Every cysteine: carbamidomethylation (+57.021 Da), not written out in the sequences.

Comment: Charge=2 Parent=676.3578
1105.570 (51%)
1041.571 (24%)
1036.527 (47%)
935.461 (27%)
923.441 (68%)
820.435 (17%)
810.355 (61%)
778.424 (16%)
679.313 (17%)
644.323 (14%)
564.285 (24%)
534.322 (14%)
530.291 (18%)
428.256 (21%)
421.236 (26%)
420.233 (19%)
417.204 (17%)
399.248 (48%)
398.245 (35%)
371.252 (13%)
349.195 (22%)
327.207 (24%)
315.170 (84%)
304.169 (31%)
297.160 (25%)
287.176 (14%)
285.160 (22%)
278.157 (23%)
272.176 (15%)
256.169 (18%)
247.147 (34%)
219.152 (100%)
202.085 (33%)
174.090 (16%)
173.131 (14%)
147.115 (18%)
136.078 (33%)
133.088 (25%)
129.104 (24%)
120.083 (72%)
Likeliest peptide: NSLLIMDEYPR as its M+1 isotope
Reliability: 90%
Elemental formula: C59H95N15O19S | Theoretical neutral mass: 1349.6649 Da | Explained intensity: 37% | Bonds covered: 7 of 10 | Observed mass: 1350.701 Da (M+1 peak)
Fragment ions:
315.170	b3
923.441	y7
810.355	y6
1036.527	y8
136.078	imm(Y)
202.085	b2
297.160	b3-H2O
564.285	y4
428.256	b4
679.313	y5
174.090	a2
272.176	y2
287.176	a3

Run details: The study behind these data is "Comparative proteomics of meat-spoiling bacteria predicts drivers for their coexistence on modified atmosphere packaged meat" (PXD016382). Sample details: material: bacterial cells; medium: meat simulation medium; time: exponential growth phase. The digestion used trypsin. Acquired on Q Exactive HF-X with HCD.